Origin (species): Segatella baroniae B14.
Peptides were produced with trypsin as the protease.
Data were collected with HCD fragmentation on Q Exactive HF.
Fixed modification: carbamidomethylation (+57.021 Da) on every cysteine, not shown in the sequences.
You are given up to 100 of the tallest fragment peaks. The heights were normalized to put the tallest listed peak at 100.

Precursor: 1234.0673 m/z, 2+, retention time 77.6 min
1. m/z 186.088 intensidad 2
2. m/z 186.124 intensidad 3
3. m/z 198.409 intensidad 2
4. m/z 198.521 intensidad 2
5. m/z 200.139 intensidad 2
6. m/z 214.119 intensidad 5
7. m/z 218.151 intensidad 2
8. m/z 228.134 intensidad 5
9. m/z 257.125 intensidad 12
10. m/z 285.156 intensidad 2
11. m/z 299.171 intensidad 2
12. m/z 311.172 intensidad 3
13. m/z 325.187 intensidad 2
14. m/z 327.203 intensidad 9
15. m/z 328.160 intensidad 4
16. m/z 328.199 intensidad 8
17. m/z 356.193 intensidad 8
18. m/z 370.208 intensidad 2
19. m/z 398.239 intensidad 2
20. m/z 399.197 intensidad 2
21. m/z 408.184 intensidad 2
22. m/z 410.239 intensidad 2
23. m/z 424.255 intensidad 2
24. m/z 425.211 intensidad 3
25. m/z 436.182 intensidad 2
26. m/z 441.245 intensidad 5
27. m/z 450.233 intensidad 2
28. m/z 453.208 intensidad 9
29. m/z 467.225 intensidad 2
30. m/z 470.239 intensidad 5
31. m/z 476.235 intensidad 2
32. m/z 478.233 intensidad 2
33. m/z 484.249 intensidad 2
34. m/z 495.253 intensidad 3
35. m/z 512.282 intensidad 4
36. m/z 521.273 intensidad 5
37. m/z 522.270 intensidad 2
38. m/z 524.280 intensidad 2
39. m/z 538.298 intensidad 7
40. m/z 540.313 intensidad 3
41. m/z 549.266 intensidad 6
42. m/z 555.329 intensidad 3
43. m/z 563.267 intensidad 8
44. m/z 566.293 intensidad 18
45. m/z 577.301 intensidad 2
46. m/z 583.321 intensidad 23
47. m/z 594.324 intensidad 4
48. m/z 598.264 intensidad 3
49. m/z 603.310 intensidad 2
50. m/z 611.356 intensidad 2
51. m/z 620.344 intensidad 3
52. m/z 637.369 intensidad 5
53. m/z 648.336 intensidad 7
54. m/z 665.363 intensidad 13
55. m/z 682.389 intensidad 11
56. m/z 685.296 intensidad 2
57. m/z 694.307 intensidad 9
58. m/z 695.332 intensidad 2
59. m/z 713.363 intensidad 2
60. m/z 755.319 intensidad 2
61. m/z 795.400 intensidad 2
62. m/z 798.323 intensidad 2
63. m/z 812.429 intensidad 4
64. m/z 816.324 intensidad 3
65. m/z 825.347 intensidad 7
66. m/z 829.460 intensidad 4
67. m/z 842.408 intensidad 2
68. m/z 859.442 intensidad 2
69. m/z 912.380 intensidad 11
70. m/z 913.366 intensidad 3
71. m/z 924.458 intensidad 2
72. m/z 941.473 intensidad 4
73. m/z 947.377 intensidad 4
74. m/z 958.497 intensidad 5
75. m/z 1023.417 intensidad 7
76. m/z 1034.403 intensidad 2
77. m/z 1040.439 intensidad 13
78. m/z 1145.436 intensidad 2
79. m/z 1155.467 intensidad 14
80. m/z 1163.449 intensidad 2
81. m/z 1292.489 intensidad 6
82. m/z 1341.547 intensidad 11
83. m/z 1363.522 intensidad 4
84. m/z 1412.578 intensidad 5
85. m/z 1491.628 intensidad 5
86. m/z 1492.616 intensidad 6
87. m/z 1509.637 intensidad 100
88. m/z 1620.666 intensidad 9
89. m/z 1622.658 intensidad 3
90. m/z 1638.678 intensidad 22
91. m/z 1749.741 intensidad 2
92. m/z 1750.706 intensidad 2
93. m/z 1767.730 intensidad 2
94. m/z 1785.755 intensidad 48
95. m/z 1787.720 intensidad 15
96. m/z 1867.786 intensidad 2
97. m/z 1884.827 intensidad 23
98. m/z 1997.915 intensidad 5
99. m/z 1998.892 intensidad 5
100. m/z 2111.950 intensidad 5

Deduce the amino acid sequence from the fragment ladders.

For precursor m/z 1234.0673 and charge 2+: neutral mass 2466.120 Da.

y series, reading in from the C-terminus, initial value water plus a proton (19.018):
y2 218.151: +199.133 = a gap, perhaps A + K
y4 476.235: +258.084 = maybe E + E
y5 563.267: +87.032 = S
y6 694.307: +131.040 = M
y7 825.347: +131.040 = M
y8 912.380: +87.033 = S
y9 1040.439: +128.059 = Q
y10 1155.467: +115.028 = D
y11 1341.547: +186.080 = W
y12 1412.578: +71.031 = A
y13 1509.637: +97.059 = P
y14 1638.678: +129.041 = E
y15 1785.755: +147.077 = F
y16 1884.827: +99.072 = V
y17 1997.915: +113.088 = L/I
y18 2111.950: +114.035 = N
Mass difference, last y ion to MH+: 355.18 = residues left unassigned

b ladder, read from the N-terminal end, beginning with a proton (1.007):
b ion 257.125: +256.118 = maybe Q + Q
b ion 356.193: +99.068 = V
b ion 470.239: +114.046 = N
b ion 583.321: +113.082 = L/I
b ion 682.389: +99.068 = V
b ion 829.460: +147.071 = F
b ion 958.497: +129.037 = E

Combined: {256.118}VNLVFEPAWDQSMMS{258.084}{199.133}. These steps give only the mass of each gap. I and L are not distinguished.

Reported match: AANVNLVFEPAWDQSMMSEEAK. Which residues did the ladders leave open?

256.118 = AAN (calculated 256.117)
258.084 = EE (calculated 258.085)
199.133 = AK (calculated 199.132)
Calculated mass 2466.120 Da; observed 2466.120 Da.

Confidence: high, 99%
Fragment assignments: y13 (1509.637); y15 (1785.755); y16 (1884.827); b6 (583.321); y14 (1638.678); b6-17 (566.293); y10 (1155.467); y9 (1040.439); b7-17 (665.363); b3 (257.125); b7 (682.389); y11 (1341.547); y8 (912.380); b5-17 (453.208); y6 (694.307); y14-18 (1620.666); VNL internal (327.203); y5 (563.267); b4 (356.193); a4 (328.199); y7 (825.347); y9-17 (1023.417); y13-17 (1492.616); NV internal (214.119); y13-18 (1491.628); b5 (470.239); y18 (2111.950); y17 (1997.915); NL internal (228.134); b9 (958.497); NVNL internal (441.245); y12 (1412.578); b8 (829.460); b9-17 (941.473); b8-17 (812.429); NVN internal (328.160); PAWDQ internal (598.264); a6 (555.329); NV-28 internal (186.124); y15-18 (1767.730); y2-18 (200.139); ANVN internal (399.197); y2 (218.151); ANV internal (285.156); y4 (476.235); PAWDQS internal (685.296); y13^2+ (755.319); AN internal (186.088); y16-17 (1867.786)